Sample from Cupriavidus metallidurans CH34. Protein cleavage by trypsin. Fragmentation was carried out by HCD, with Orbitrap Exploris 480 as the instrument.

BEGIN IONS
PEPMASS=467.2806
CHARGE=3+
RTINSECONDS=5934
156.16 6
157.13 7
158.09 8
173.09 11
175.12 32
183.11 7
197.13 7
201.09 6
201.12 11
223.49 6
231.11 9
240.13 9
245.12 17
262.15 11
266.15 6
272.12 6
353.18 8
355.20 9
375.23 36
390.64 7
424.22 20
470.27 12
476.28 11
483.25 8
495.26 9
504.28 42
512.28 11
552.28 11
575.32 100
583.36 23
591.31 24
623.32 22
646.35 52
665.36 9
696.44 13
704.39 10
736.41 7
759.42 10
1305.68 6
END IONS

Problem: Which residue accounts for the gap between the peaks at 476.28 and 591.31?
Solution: Subtraction gives 115.03, which matches the residue mass of aspartate (D) (115.03).

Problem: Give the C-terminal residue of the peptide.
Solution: Arginine, i.e. R.

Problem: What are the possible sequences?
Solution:
1) RDVVILLDSITR [99%]

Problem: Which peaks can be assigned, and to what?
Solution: 158.09 [y1-NH3]; 175.12 [y1]; 470.27 [b4]; 476.28 [y4]; 583.36 [b5]; 591.31 [y5]; 696.44 [b6]; 704.39 [y6]